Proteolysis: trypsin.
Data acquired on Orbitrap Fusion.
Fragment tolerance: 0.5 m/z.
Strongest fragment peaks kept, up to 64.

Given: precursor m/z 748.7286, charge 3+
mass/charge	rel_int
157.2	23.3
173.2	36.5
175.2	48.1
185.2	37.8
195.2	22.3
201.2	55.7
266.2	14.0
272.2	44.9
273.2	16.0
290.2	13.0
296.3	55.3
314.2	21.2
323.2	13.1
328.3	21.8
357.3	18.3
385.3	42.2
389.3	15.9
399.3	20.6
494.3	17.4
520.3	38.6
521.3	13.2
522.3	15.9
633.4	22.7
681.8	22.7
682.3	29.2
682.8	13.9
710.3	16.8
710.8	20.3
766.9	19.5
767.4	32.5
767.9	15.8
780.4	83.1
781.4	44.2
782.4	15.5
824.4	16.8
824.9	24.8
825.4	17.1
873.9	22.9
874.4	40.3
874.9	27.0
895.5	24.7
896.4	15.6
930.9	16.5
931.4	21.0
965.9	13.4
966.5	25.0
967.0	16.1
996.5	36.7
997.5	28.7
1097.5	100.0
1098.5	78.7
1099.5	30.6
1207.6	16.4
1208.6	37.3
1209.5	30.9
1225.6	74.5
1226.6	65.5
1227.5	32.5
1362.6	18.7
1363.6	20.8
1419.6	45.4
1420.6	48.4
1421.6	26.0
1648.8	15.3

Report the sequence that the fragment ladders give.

The 3+ precursor ion, m/z 748.7286, has neutral mass 2243.164 Da.

The y-ion series, read from the C-terminus, with a start of 19.018 (water plus a proton):
y1 175.2: +156.2 = R
y2 290.2: +115.0 = D
y3 389.3: +99.1 = V
y4 520.3: +131.0 = M
y5 633.4: +113.1 = L/I
y6 780.4: +147.0 = F
y7 895.5: +115.1 = D
y8 996.5: +101.0 = T
y9 1097.5: +101.0 = T
y10 1225.6: +128.1 = K/Q
y11 1362.6: +137.0 = H
y12 1419.6: +57.0 = G
Gap from the last y ion to MH+: 824.6 = an open gap

b series, read from the N-terminus, beginning at a proton (1.007):
b2 201.2: +200.2 = possibly A + E, or L/I + S, or T + V (order not shown)
b3 314.2: +113.0 = L/I
b4 385.3: +71.1 = A
b? 825.4: +440.1 = an open gap

Reading, N- to C-terminus: (200.2 Da)LA(440.1 Da)GH(K/Q)TTDFLMVDR (unresolved stretches are given as masses). L is written for L/I.

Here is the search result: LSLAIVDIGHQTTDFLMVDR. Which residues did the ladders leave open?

The gap of 200.2 is LS, calculated 200.116.
The gap of 440.1 is IVDI, calculated 440.263.
Peptide mass: 2243.162 Da (calculated).

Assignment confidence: very strong, 99%
Matched peaks:
ion	m/z
y1	175.2
y2	290.2
y3	389.3
y3^2	195.2
y4	520.3
y5	633.4
y6	780.4
y7	895.5
y8	996.5
y9	1097.5
y10	1225.6
y11	1362.6
y11^2	681.8
y12	1419.6
y12^2	710.8
y13^2	766.9
y14^2	824.9
y15^2	874.4
y16^2	930.9
y17^2	966.5
b2	201.2
b3	314.2
b4	385.3
b8	825.4
y1-H2O	157.2
y10-H2O	1207.6
b3-H2O	296.3
a2	173.2
a4	357.3
y4 M+1	521.3
y6 M+1	781.4
y7 M+1	896.4
y8 M+1	997.5
y9 M+1	1098.5
y10 M+1	1226.6
y12 M+1	1420.6